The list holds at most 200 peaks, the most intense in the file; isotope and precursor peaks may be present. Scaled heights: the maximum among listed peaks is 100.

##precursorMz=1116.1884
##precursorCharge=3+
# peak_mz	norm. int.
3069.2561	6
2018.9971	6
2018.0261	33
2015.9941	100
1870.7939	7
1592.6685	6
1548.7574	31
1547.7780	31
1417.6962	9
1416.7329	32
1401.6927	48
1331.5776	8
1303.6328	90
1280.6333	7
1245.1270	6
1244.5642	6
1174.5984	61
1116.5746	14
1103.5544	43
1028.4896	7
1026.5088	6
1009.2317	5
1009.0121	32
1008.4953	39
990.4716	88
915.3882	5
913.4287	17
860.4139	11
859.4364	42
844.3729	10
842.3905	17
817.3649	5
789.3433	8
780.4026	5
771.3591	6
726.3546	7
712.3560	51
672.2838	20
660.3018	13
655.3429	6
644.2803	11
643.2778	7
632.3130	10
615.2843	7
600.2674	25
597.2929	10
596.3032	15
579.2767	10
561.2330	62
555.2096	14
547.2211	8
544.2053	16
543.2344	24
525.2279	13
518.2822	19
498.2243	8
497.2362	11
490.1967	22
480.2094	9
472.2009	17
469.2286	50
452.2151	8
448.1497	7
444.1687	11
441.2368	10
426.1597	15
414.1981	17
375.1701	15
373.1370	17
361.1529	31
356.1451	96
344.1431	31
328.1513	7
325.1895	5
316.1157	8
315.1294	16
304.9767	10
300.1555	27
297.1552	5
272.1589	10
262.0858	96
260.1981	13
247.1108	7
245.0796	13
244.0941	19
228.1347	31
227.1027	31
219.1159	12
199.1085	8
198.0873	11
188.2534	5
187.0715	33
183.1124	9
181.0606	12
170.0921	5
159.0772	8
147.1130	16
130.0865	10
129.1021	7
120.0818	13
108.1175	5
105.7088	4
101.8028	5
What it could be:
- DAINM[Oxidation]VEAGADEVPEEIMLEAIMFGHEEIK | almost certain
Mods: oxidation on M5; Intensity explained: 68%; Backbone bonds with an ion: 18 of 29; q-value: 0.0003; Protein: Polyribonucleotide nucleotidyltransferase (pnp, P50849); Position in protein: 184-213; Taxon: Bacillus subtilis
Fragment assignments: y1 at 147.11 | y2 at 260.20 | y4 at 518.28 | y5 at 655.34 | y6 at 712.36 | y7 at 859.44 | y8 at 990.47 | y9 at 1103.55 | y10 at 1174.60 | y11 at 1303.63 | y12 at 1416.73 | y17 at 2015.99 | y17(2+) at 1008.50 | b2 at 187.07 | b3 at 300.16 | b4 at 414.20 | b5 at 561.23 | b6 at 660.30 | b7 at 789.34 | b13 at 1331.58 | y1-18 at 129.10 | y1-17 at 130.09 | b5-64 at 497.24 | b5-17 at 544.21 | b6-64 at 596.30 | b6-17 at 643.28 | a2 at 159.08 | a3 at 272.16 | internal PE-28 at 199.11 | internal M[Oxidation]V-28 at 219.12 | internal PE at 227.10 | internal IN at 228.13 | internal GAD at 244.09 | internal M[Oxidation]V at 247.11 | internal NM[Oxidation] at 262.09 | internal AGAD at 315.13 | internal ADE at 316.12 | internal DEV at 344.14 | internal PEE at 356.15 | internal NM[Oxidation]V at 361.15 | internal GADE at 373.14 | internal INM[Oxidation] at 375.17 | internal PEEI at 469.23 | internal NM[Oxidation]VE at 490.20 | internal PEEIM at 600.27 | immonium F at 120.08

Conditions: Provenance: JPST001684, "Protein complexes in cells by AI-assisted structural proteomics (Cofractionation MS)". The sample under study is from Bacillus subtilis subsp. subtilis str. 168. Recorded for this sample: strain: 168. For digestion, trypsin was used. The experiment used Q Exactive as its mass spectrometer.